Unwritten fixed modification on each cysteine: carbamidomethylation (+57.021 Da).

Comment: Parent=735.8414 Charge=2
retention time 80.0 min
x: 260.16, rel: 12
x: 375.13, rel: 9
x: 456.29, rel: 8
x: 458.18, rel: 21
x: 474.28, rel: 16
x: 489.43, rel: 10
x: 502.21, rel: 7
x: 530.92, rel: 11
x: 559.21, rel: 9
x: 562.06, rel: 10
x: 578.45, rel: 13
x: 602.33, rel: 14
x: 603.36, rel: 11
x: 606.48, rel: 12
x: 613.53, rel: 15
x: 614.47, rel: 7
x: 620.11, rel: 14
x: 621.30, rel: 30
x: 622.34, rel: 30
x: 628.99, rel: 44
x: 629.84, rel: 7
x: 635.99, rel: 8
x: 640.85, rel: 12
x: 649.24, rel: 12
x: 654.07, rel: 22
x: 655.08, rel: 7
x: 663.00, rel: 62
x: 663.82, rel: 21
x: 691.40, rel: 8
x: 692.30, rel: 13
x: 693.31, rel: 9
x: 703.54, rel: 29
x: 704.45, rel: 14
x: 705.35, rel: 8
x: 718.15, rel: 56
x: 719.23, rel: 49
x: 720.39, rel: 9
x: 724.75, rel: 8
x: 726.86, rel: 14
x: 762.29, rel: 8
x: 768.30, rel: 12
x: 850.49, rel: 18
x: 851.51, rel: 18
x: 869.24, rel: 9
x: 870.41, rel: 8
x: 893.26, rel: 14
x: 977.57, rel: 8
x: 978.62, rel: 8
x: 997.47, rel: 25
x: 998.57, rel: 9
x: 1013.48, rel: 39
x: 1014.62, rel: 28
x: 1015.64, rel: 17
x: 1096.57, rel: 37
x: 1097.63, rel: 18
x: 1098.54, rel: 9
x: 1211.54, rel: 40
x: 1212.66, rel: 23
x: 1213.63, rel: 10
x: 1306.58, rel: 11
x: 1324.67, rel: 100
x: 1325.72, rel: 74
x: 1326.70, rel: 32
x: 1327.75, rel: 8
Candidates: {"DVDGAYM[Oxidation]TKVDLQ": "99%"}
PTMs: oxidation on M7
Calculated mass: 1469.6708 Da
Precursor mass error: -1.7 ppm
Bond coverage: 9 of 12
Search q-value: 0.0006
Precursor neutral mass: 1469.668 Da
Stretches of unproven order: D1-V2, D3-A5
Fragment matches:
x: 260.16, rel: 12, ion: y2
x: 375.13, rel: 9, ion: y3
x: 456.29, rel: 8, ion: y4-H2O
x: 458.18, rel: 21, ion: b5
x: 474.28, rel: 16, ion: y4
x: 489.43, rel: 10, ion: unknown
x: 502.21, rel: 7, ion: unknown
x: 530.92, rel: 11, ion: unknown
x: 559.21, rel: 9, ion: unknown
x: 562.06, rel: 10, ion: unknown
x: 578.45, rel: 13, ion: unknown
x: 602.33, rel: 14, ion: y5
x: 603.36, rel: 11, ion: unknown
x: 606.48, rel: 12, ion: b11(2+)
x: 613.53, rel: 15, ion: unknown
x: 614.47, rel: 7, ion: unknown
x: 620.11, rel: 14, ion: unknown
x: 621.30, rel: 30, ion: b6
x: 622.34, rel: 30, ion: unknown
x: 628.99, rel: 44, ion: y11(2+)
x: 629.84, rel: 7, ion: unknown
x: 635.99, rel: 8, ion: unknown
x: 640.85, rel: 12, ion: unknown
x: 649.24, rel: 12, ion: unknown
x: 654.07, rel: 22, ion: unknown
x: 655.08, rel: 7, ion: unknown
x: 663.00, rel: 62, ion: b12(2+)
x: 663.82, rel: 21, ion: unknown
x: 691.40, rel: 8, ion: unknown
x: 692.30, rel: 13, ion: unknown
x: 693.31, rel: 9, ion: unknown
x: 703.54, rel: 29, ion: y6
x: 704.45, rel: 14, ion: y6 M+1
x: 705.35, rel: 8, ion: unknown
x: 718.15, rel: 56, ion: unknown
x: 719.23, rel: 49, ion: unknown
x: 720.39, rel: 9, ion: unknown
x: 724.75, rel: 8, ion: unknown
x: 726.86, rel: 14, ion: precursor-H2O(2+)
x: 762.29, rel: 8, ion: unknown
x: 768.30, rel: 12, ion: b7
x: 850.49, rel: 18, ion: y7
x: 851.51, rel: 18, ion: unknown
x: 869.24, rel: 9, ion: b8
x: 870.41, rel: 8, ion: unknown
x: 893.26, rel: 14, ion: unknown
x: 977.57, rel: 8, ion: unknown
x: 978.62, rel: 8, ion: unknown
x: 997.47, rel: 25, ion: b9
x: 998.57, rel: 9, ion: b9 M+1
x: 1013.48, rel: 39, ion: y8
x: 1014.62, rel: 28, ion: y8 M+1
x: 1015.64, rel: 17, ion: unknown
x: 1096.57, rel: 37, ion: b10
x: 1097.63, rel: 18, ion: b10 M+1
x: 1098.54, rel: 9, ion: unknown
x: 1211.54, rel: 40, ion: b11
x: 1212.66, rel: 23, ion: b11 M+1
x: 1213.63, rel: 10, ion: unknown
x: 1306.58, rel: 11, ion: b12-H2O
x: 1324.67, rel: 100, ion: b12
x: 1325.72, rel: 74, ion: b12 M+1
x: 1326.70, rel: 32, ion: unknown
x: 1327.75, rel: 8, ion: unknown

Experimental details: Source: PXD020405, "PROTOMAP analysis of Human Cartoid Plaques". Species of origin: Homo sapiens. The sample: material: carotid atherosclerotic plaque tissue; clinical group: carotid atherosclerosis; method: SDS-PAGE in-gel tryptic digest, label-free LC-MS/MS; fraction: gel band 9. Digest: trypsin. Ion dissociation was performed by CID. MS2 resolution: low (0.5 m/z tolerance).